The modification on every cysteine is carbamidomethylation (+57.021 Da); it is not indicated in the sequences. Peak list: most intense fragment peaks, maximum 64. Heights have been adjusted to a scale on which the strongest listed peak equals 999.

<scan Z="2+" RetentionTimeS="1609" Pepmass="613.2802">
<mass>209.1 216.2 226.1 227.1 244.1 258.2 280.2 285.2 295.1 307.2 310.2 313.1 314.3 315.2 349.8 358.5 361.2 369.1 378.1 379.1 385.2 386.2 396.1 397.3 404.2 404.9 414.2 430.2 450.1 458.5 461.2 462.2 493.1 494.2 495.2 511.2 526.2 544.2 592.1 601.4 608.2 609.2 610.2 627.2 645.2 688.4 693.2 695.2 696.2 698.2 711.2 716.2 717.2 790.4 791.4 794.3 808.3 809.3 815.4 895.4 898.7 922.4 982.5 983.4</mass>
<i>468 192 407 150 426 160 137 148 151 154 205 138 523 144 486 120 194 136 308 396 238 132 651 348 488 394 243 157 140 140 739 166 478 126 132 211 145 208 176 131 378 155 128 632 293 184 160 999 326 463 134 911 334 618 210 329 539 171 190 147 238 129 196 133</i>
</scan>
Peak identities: 695.2 (y6), 461.2 (y4), 404.2 (y3), 244.1 (b2), 226.1 (b2-H2O), 608.2 (y5), 794.3 (y7), 696.2 (y6 iso1), 414.2 (b4-H2O), 982.5 (y9), 462.2 (y4 iso1), 609.2 (y5 iso1), 307.2 (y2), 895.4 (y8), 313.1 (b3-H2O), 983.4 (y9 iso1)
Candidate sequences:
1) ENSTVSFGPCK (very high, 99%)
Elemental formula: C51H80N14O19S
Error: +1.1 ppm
Explained intensity: 29%
Bonds covered: 8 of 10
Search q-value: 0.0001
Protein: 5-oxoprolinase subunit C (pxpC, Q7WY77)
Location: 97-107
Protein's organism: Bacillus subtilis
Order not fixed by the main ion series: E1-N2, C10-K11

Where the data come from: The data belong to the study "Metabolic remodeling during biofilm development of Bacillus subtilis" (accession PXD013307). Organism(s): Bacillus subtilis subsp. subtilis NCIB 3610 = ATCC 6051 = DSM 10. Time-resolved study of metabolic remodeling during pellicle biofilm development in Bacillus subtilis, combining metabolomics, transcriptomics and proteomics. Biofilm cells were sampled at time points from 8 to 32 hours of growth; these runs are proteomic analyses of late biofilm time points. Sample conditions: strain: NCIB 3610; material: pellicle biofilm cells; time: 32 h. The protein sample was treated with trypsin for digestion. Fragmentation technique: HCD. Low-resolution MS/MS; allow 0.5 m/z on fragment masses.